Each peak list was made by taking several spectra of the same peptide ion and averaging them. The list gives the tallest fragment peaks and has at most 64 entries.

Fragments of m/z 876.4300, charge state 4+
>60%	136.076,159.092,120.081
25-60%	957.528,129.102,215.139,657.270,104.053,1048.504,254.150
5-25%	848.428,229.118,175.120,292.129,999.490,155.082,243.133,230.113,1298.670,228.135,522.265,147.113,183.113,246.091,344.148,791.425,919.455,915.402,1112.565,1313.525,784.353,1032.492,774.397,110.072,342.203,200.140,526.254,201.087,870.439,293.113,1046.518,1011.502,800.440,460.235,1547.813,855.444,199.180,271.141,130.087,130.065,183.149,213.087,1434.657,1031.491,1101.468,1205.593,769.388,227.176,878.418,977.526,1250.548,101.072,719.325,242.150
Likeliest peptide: DHPQVTGLAEMMDYPGVISGQN(deam)ALLDKLDAFR - 60%
Peak annotations: 136.076: immonium Y; 120.081: immonium F; 104.053: immonium M; 1048.504: b10; 254.150: int. PGV; 848.428: b8; 175.120: y1; 919.455: b9; 1032.492: b10-NH3 iso1; 110.072: immonium H; 342.203: int. LLD; 460.235: b9²⁺; 1031.491: b10-NH3; 977.526: y8; 101.072: immonium Q; 242.150: int. GLA

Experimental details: The sample originates from Escherichia coli. Precursors were fragmented using HCD.